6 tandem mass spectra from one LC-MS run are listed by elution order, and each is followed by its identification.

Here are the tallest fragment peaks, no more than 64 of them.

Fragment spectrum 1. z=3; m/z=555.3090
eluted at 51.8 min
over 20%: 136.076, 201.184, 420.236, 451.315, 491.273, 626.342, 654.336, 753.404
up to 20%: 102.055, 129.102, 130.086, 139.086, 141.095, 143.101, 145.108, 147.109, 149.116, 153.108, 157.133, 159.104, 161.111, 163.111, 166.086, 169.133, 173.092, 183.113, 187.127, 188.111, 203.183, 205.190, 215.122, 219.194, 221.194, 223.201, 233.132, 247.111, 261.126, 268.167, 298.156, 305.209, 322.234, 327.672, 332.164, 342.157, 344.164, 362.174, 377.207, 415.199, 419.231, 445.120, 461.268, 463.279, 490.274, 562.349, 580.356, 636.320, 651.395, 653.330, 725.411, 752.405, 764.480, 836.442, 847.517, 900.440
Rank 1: [iTRAQ8plex]-DAYVM[Oxidation]IAEK[iTRAQ8plex] (prob. 0.99)
Modified residues: an iTRAQ 8-plex tag on the N-terminus, oxidation on M5 and an iTRAQ 8-plex tag on K9; Monoisotopic mass: 1662.9112 Da; Precursor neutral mass: 1662.905 Da
Matched peaks: 102.055 [imm(E)] | 136.076 [imm(Y)] | 233.132 [int(M[Oxidation]I-CO)] | 247.111 [int(VM[Oxidation])] | 261.126 [int(M[Oxidation]I)] | 305.209 [whole tag] | 332.164 [int(M[Oxidation]IA)] | 420.236 [b1] | 451.315 [y1] | 463.279 [a2] | 491.273 [b2] | 562.349 [y2-H2O] | 580.356 [y2] | 626.342 [a3] | 636.320 [b3-H2O] | 651.395 [y3] | 654.336 [b3] | 725.411 [a4] | 753.404 [b4] | 764.480 [y4] | 836.442 [b5-CH4SO] | 847.517 [y5-CH4SO] | 900.440 [b5]

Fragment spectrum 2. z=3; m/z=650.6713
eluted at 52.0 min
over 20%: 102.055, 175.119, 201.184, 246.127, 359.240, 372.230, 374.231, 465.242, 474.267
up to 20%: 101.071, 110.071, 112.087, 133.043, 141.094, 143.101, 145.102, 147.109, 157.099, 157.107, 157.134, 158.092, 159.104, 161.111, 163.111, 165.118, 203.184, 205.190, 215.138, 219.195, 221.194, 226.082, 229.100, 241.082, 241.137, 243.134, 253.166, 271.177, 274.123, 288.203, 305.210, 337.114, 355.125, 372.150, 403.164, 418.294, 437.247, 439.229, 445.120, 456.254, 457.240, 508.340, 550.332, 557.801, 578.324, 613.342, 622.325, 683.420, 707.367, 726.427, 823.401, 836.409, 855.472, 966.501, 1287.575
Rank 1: [iTRAQ8plex]-C[Carbamidomethyl]LEENQELRDAIR (prob. 0.99)
Modified residues: an iTRAQ 8-plex tag on the N-terminus and carbamidomethylation on C1; Monoisotopic mass: 1948.9943 Da; From protein: NF-kappa-B essential modulator (Ikbkg, Q6TMG5); Precursor neutral mass: 1948.992 Da
Matched peaks: 101.071 [imm(Q)] | 102.055 [imm(E)] | 112.087 [imm(R-NH3)] | 133.043 [imm(C(cam))] | 157.107 [y1-H2O] | 158.092 [y1-NH3] | 175.119 [y1] | 215.138 [int(LE-CO)] | 243.134 [int(LE)] | 271.177 [y2-NH3] | 288.203 [y2] | 305.210 [whole tag] | 359.240 [y3] | 372.150 [int(ENQ)] | 372.230 [y6++] | 437.247 [a1] | 456.254 [y4-H2O] | 457.240 [y4-NH3] | 465.242 [b1] | 474.267 [y4] | 550.332 [a2] | 557.801 [y9++] | 578.324 [b2] | 613.342 [y5-NH3] | 622.325 [y10++] | 707.367 [b3] | 726.427 [y6-NH3] | 823.401 [b11-NH3++] | 836.409 [b4] | 855.472 [y7-NH3]

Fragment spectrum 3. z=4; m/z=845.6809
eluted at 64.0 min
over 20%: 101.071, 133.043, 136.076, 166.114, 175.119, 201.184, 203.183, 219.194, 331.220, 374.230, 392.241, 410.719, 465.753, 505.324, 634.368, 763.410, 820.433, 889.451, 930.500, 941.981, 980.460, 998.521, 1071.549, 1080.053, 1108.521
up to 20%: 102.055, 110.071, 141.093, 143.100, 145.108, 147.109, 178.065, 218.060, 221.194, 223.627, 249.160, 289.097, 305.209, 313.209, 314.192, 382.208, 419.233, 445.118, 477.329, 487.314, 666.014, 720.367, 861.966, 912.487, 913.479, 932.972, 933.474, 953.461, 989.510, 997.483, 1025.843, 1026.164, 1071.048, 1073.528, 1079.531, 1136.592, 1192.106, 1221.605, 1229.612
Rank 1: [iTRAQ8plex]-SLEEGC[Carbamidomethyl]QIYLC[Carbamidomethyl]GTK[iTRAQ8plex]SDLLEEDRR (prob. 0.99)
Modified residues: an iTRAQ 8-plex tag on the N-terminus, carbamidomethylation on C6, carbamidomethylation on C11 and an iTRAQ 8-plex tag on K14; Monoisotopic mass: 3378.7009 Da; From protein: RAB24, member RAS oncogene family (Rab24, A0A096MKB0); Precursor neutral mass: 3378.694 Da
Matched peaks: 101.071 [imm(Q)] | 102.055 [imm(E)] | 133.043 [imm(C(cam))] | 136.076 [imm(Y)] | 166.114 [y2++] | 175.119 [y1] | 218.060 [int(GC[Carbamidomethyl])] | 223.627 [y3++] | 289.097 [int(C[Carbamidomethyl]Q)] | 305.209 [whole tag] | 313.209 [y2-H2O] | 314.192 [y2-NH3] | 331.220 [y2] | 392.241 [b1] | 465.753 [y7++] | 477.329 [a2] | 487.314 [b2-H2O] | 505.324 [b2] | 634.368 [b3] | 666.014 [y14+++] | 720.367 [y15+++] | 763.410 [b4] | 820.433 [b5] | 861.966 [y12++] | 912.487 [y7-H2O] | 913.479 [y7-NH3] | 930.500 [y7] | 932.972 [y13-H2O++] | 933.474 [y13-NH3++] | 941.981 [y13++] | 980.460 [b6] | 989.510 [y14-H2O++] | 998.521 [y14++] | 1071.048 [y15-H2O++] | 1071.549 [y15-NH3++] | 1080.053 [y15++] | 1108.521 [b7] | 1136.592 [y16++] | 1192.106 [y17-NH3++] | 1221.605 [b8]

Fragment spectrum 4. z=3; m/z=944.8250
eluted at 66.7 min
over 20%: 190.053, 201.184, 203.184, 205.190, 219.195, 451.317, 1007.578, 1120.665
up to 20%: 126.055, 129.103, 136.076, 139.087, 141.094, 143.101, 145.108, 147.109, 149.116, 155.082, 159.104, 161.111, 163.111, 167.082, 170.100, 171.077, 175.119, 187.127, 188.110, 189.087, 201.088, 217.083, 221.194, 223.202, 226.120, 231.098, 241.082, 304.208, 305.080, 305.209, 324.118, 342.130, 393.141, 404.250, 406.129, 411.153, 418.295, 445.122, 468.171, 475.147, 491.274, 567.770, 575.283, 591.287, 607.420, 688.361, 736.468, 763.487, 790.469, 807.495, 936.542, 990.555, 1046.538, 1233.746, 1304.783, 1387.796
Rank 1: [Acetyl]-M[Oxidation]DTSGK[iTRAQ8plex]QAEAM[Oxidation]ALLAEAERK[iTRAQ8plex] (prob. 0.99)
Modified residues: acetylation on the N-terminus, oxidation on M1, an iTRAQ 8-plex tag on K6, oxidation on M11 and an iTRAQ 8-plex tag on K20; Monoisotopic mass: 2831.4619 Da; From protein: Alpha-soluble NSF attachment protein (Napa, P54921); Precursor neutral mass: 2831.453 Da
Matched peaks: 190.053 [b1] | 241.082 [b2-CH4SO] | 305.080 [b2] | 305.209 [whole tag] | 342.130 [b3-CH4SO] | 404.250 [y4++] | 406.129 [b3] | 451.317 [y1] | 475.147 [b4-H2O] | 591.287 [b8++] | 607.420 [y2] | 736.468 [y3] | 790.469 [y4-NH3] | 807.495 [y4] | 936.542 [y5] | 990.555 [y6-NH3] | 1007.578 [y6] | 1046.538 [b7-CH4SO] | 1120.665 [y7] | 1233.746 [y8] | 1304.783 [y9]

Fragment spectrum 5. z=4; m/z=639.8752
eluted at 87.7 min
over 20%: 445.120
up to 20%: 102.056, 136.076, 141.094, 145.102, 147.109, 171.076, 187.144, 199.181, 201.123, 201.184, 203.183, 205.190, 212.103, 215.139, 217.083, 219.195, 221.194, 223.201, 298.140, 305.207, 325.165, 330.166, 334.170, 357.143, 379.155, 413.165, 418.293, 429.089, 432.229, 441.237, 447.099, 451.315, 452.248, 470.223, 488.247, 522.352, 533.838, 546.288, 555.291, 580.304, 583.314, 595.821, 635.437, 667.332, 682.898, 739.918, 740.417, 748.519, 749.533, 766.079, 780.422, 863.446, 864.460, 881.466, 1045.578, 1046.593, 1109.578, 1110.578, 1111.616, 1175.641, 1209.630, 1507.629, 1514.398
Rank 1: [iTRAQ8plex]-M[Oxidation]QSLTLDVLGTSELLLAK[iTRAQ8plex] (prob. 0.99)
Modified residues: an iTRAQ 8-plex tag on the N-terminus, oxidation on M1 and an iTRAQ 8-plex tag on K18; Monoisotopic mass: 2555.4706 Da; From protein: ArfGAP with SH3 domain, ankyrin repeat and PH domain 2 (Asap2, A0A8I6GLF1); Precursor neutral mass: 2555.472 Da
Matched peaks: 102.056 [imm(E)] | 305.207 [whole tag] | 451.315 [y1] | 452.248 [b1] | 522.352 [y2] | 580.304 [b2] | 635.437 [y3] | 667.332 [b3] | 748.519 [y4] | 749.533 [y4 iso1] | 780.422 [b4] | 863.446 [b5-H2O] | 864.460 [b5-H2O iso1] | 881.466 [b5] | 1045.578 [b7-CH4SO] | 1046.593 [b7-CH4SO iso1] | 1109.578 [b7] | 1110.578 [b7 iso1]

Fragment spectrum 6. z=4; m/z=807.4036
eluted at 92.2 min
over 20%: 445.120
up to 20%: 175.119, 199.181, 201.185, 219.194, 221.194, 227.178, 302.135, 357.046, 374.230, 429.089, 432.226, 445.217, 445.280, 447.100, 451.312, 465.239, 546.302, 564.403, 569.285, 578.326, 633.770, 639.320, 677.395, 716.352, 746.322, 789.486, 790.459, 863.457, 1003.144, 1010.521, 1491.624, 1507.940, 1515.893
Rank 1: [iTRAQ8plex]-C[Carbamidomethyl]LVGEFVSDVLLVPENC[Carbamidomethyl]QFFHQER (prob. 0.90)
Modified residues: an iTRAQ 8-plex tag on the N-terminus, carbamidomethylation on C1 and carbamidomethylation on C17; Monoisotopic mass: 3225.5894 Da; From protein: Amyloid beta precursor like protein 2 (Aplp2, P15943); Precursor neutral mass: 3225.585 Da
Matched peaks: 175.119 [y1] | 432.226 [y3] | 465.239 [b1] | 569.285 [y4] | 578.326 [b2] | 639.320 [y15+++] | 677.395 [b3] | 716.352 [y5] | 746.322 [y11++] | 863.457 [b5] | 1010.521 [b6] | 1491.624 [y11]

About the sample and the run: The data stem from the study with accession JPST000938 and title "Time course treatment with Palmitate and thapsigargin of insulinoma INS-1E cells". The sample analysed here came from Rattus rattus. The protein sample was treated with trypsin for digestion. The spectra come from LTQ Orbitrap Velos, and fragmentation was by HCD.